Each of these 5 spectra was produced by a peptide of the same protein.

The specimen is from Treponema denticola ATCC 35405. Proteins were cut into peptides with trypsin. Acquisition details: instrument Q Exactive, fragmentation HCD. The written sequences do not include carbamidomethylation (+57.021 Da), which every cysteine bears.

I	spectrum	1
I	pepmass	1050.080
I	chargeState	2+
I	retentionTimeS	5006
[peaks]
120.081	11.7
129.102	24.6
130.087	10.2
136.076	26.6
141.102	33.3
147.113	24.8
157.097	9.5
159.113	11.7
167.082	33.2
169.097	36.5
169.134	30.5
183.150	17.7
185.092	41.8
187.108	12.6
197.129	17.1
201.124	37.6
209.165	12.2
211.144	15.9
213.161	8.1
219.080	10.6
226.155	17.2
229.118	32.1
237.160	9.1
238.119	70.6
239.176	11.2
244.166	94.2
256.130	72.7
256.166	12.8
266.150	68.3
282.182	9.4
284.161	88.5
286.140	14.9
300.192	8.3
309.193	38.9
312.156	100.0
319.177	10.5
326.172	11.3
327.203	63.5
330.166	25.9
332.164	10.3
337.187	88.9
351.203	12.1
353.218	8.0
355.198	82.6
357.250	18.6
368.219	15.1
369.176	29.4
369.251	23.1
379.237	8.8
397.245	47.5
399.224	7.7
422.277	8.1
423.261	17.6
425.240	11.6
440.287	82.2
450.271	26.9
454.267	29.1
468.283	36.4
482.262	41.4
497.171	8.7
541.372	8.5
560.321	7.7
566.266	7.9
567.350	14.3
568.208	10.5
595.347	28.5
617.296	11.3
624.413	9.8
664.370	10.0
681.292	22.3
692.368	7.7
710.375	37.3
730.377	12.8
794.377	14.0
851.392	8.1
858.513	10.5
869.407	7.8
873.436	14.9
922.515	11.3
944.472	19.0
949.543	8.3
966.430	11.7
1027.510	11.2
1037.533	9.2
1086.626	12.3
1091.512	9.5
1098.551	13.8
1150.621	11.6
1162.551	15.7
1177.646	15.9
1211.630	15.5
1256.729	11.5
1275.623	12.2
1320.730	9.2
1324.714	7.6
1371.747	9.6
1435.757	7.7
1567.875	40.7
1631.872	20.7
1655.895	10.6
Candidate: APSVLPVDGIIDYAM[Oxidation]ALLPK - 0.99
Interpreted peaks: 129.102 is y1-18 | 130.087 is y1-17 | 136.076 is immonium Y | 141.102 is a2 | 147.113 is y1 | 169.097 is b2 | 226.155 is y2-18 | 238.119 is b3-18 | 244.166 is y2 | 256.130 is b3 | 266.150 is PSV-18 internal | 282.182 is SVL-18 internal | 284.161 is PSV internal | 286.140 is DGI internal | 300.192 is SVL internal | 312.156 is PVD internal | 327.203 is a4 | 332.164 is M[Oxidation]AL internal | 337.187 is b4-18 | 355.198 is b4 | 357.250 is y3 | 369.176 is PVDG internal | 397.245 is PSVL internal | 399.224 is DGII internal | 425.240 is LPVD internal | 440.287 is a5 | 450.271 is b5-18 | 468.283 is b5 | 482.262 is PVDGI internal | 497.171 is DYAM[Oxidation] internal | 541.372 is y5 | 595.347 is PVDGII internal | 624.413 is y6-64 | 858.513 is y8-64 | 922.515 is y8 | 949.543 is b10 | 1037.533 is y9 | 1086.626 is y10-64 | 1150.621 is y10 | 1177.646 is b12 | 1256.729 is y12-64 | 1320.730 is y12 | 1371.747 is y13-64 | 1435.757 is y13 | 1567.875 is y15-64 | 1631.872 is y15

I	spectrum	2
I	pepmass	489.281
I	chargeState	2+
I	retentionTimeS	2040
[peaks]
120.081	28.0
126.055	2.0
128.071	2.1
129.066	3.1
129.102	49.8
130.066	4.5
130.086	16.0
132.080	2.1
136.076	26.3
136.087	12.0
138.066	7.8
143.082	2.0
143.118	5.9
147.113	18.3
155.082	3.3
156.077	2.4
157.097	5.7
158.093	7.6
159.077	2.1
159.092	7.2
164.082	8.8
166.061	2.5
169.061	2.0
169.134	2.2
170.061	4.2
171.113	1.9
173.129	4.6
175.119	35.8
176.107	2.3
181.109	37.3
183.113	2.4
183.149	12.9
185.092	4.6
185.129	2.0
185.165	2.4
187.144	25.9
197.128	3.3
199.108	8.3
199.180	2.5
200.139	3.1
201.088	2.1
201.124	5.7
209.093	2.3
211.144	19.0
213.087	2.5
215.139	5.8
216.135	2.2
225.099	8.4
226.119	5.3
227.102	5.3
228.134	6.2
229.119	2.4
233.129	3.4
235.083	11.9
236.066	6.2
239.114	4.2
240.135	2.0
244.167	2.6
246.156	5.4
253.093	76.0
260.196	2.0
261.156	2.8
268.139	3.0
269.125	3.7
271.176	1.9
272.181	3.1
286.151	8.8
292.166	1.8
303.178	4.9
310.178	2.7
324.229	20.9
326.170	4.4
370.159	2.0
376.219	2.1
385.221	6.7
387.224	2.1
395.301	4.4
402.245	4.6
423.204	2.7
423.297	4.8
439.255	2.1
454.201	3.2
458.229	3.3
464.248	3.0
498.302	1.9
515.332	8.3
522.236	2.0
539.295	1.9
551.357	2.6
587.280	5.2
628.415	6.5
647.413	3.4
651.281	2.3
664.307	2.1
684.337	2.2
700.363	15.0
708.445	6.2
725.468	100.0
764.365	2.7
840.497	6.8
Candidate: HDPLLVQR - 0.99
Interpreted peaks: 158.093 is y1-17 | 175.119 is y1 | 225.099 is a2 | 235.083 is b2-18 | 253.093 is b2 | 286.151 is y2-17 | 303.178 is y2 | 324.229 is PLL internal | 326.170 is DPL internal | 385.221 is y3-17 | 402.245 is y3 | 423.297 is PLLV internal | 439.255 is DPLL internal | 498.302 is y4-17 | 515.332 is y4 | 551.357 is PLLVQ internal | 628.415 is y5 | 708.445 is y6-17 | 725.468 is y6 | 840.497 is y7

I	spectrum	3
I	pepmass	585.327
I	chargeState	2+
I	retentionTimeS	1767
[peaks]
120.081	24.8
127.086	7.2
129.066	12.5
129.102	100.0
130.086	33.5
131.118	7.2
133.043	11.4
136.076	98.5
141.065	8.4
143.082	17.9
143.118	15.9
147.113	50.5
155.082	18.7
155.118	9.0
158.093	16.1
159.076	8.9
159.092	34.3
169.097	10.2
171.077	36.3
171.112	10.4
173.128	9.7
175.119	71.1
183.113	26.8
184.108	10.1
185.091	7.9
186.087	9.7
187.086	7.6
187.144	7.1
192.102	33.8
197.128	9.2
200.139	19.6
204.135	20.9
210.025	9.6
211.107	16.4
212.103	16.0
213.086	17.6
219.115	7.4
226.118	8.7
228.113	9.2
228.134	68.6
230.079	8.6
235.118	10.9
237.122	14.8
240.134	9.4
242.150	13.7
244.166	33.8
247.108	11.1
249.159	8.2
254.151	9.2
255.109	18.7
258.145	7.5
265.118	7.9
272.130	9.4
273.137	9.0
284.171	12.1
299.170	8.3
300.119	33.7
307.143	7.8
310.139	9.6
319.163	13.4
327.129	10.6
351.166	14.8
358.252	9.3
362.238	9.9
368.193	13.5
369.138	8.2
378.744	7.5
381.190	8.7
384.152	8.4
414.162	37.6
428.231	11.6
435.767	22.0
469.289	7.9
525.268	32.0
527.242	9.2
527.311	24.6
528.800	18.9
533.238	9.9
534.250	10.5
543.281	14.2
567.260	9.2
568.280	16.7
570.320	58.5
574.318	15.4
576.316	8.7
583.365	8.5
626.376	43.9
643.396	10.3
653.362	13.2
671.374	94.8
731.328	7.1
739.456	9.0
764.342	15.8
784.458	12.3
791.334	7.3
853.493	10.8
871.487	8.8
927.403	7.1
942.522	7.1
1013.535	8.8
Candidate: LNASLPPDSKK - 0.90
Interpreted peaks: 129.102 is y1-18 | 130.086 is y1-17 | 147.113 is y1 | 200.139 is a2 | 211.107 is b2-17 | 228.134 is b2 | 299.170 is b3 | 300.119 is PDS internal | 310.139 is PPD internal | 362.238 is y3 | 368.193 is b4-18 | 525.268 is PPDSK internal | 574.318 is y5 | 576.316 is parent-18^2+ | 653.362 is y6-18 | 671.374 is y6 | 784.458 is y7 | 871.487 is y8 | 942.522 is y9

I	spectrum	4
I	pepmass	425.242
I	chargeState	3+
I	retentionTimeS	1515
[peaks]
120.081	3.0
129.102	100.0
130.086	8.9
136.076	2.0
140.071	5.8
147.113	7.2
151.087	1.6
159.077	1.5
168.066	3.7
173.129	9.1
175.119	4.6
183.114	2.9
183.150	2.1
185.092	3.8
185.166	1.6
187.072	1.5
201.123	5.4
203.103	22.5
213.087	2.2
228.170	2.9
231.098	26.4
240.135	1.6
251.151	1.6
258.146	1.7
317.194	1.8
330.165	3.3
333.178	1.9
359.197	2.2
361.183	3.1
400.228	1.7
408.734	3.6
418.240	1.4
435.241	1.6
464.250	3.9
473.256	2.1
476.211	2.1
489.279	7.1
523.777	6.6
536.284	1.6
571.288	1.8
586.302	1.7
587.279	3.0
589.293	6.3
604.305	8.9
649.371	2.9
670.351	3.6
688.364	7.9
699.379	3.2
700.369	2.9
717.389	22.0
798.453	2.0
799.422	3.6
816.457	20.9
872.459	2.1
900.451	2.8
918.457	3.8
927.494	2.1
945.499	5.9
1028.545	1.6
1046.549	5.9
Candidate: VKTEVLDRGEK - 0.99
Interpreted peaks: 129.102 is y1-18 | 130.086 is y1-17 | 147.113 is y1 | 228.170 is b2 | 258.146 is y2-18 | 330.165 is TEV internal | 333.178 is y3 | 359.197 is y6^2+ | 408.734 is y7^2+ | 464.250 is y8-18^2+ | 473.256 is y8^2+ | 489.279 is y4 | 523.777 is y9^2+ | 586.302 is y5-18 | 587.279 is y5-17 | 604.305 is y5 | 699.379 is y6-18 | 700.369 is y6-17 | 717.389 is y6 | 798.453 is y7-18 | 799.422 is y7-17 | 816.457 is y7 | 927.494 is y8-18 | 945.499 is y8 | 1028.545 is y9-18 | 1046.549 is y9

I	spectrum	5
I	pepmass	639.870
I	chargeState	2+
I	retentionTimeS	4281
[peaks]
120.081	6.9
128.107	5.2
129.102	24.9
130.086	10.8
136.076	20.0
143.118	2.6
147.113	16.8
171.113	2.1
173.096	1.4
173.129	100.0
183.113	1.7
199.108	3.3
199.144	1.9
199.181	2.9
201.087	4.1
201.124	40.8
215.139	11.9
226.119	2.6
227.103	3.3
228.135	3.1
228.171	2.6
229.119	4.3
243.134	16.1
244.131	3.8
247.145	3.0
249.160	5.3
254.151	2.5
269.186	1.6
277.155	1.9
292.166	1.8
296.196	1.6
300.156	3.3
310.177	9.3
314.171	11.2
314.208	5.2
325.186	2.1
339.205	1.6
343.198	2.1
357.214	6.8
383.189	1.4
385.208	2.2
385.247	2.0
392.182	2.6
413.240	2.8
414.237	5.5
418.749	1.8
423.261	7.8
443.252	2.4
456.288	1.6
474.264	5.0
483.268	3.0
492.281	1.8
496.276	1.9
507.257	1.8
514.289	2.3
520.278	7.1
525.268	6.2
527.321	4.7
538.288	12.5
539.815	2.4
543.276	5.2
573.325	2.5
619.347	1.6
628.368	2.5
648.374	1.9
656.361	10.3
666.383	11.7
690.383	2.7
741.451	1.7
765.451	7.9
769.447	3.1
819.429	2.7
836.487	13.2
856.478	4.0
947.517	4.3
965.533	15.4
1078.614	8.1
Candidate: SIIEAVKDLYK - 0.99
Interpreted peaks: 129.102 is y1-18 | 130.086 is y1-17 | 136.076 is immonium Y | 143.118 is AV-28 internal | 147.113 is y1 | 171.113 is AV internal | 173.129 is a2 | 183.113 is b2-18 | 201.087 is EA internal | 201.124 is b2 | 215.139 is IE-28 internal | 228.171 is VK internal | 229.119 is DL internal | 243.134 is IE internal | 244.131 is KD internal | 249.160 is LY-28 internal | 277.155 is LY internal | 292.166 is y2-18 | 296.196 is b3-18 | 300.156 is EAV internal | 310.177 is y2 | 314.171 is IEA internal | 314.208 is b3 | 325.186 is y5-17^2+ | 343.198 is VKD internal | 357.214 is KDL internal | 392.182 is DLY internal | 413.240 is IEAV internal | 414.237 is AVKD internal | 418.749 is y7^2+ | 423.261 is y3 | 443.252 is b4 | 474.264 is y8-18^2+ | 483.268 is y8^2+ | 496.276 is b5-18 | 514.289 is b5 | 520.278 is y4-18 | 538.288 is y4 | 539.815 is y9^2+ | 648.374 is y5-18 | 666.383 is y5 | 741.451 is b7 | 765.451 is y6 | 836.487 is y7 | 856.478 is b8 | 947.517 is y8-18 | 965.533 is y8 | 1078.614 is y9

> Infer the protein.
Haem-binding uptake Tiki superfamily ChaN domain-containing protein (TDE_1290, Q73N65).

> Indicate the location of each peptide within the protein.
HDPLLVQR (58-65), LNASLPPDSKK (134-144), VKTEVLDRGEK (187-197), APSVLPVDGIIDYAMALLPK (260-279), SIIEAVKDLYK (379-389).

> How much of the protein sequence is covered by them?
The protein has 389 residues and they cover 61 of them (16%).